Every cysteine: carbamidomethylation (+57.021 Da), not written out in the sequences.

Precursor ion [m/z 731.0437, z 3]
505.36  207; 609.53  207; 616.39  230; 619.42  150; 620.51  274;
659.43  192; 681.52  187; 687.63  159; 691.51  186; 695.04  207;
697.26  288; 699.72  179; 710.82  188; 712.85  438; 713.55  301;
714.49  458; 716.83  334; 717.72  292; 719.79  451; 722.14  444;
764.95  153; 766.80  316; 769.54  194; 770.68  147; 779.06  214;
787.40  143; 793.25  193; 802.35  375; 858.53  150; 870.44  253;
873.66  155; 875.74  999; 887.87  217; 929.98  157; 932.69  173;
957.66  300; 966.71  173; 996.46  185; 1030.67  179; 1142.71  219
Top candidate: IFELLADAGVISDSTNGALER (confidence 0.90)
Precursor mass error: -3.4 ppm
Intensity explained: 21%
Cleavages seen: 8 of 20
Protein match: Protein furry homolog (Fry, E9Q8I9)
Location: 1036-1056
Precursor neutral mass: 2190.109 Da
Order not shown by the fragments: I1-L5, G9-I11, S12-S14, N16-A18, L19-R21
Explained peaks:
616.39,b5
659.43,y6
687.63,b6
716.83,b14^2
766.80,b15^2
802.35,b7
873.66,b8
887.87,b18^2
1142.71,b11

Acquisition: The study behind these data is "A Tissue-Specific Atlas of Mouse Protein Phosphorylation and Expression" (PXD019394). The sample originates from Mus musculus. Sample conditions: run type: fraction series; material: brain; extract: whole proteome, in-gel tryptic digest; fraction: 2. The protease used was trypsin. These are CID spectra acquired on LTQ Orbitrap. Expect fragment mass errors of up to 0.5 m/z.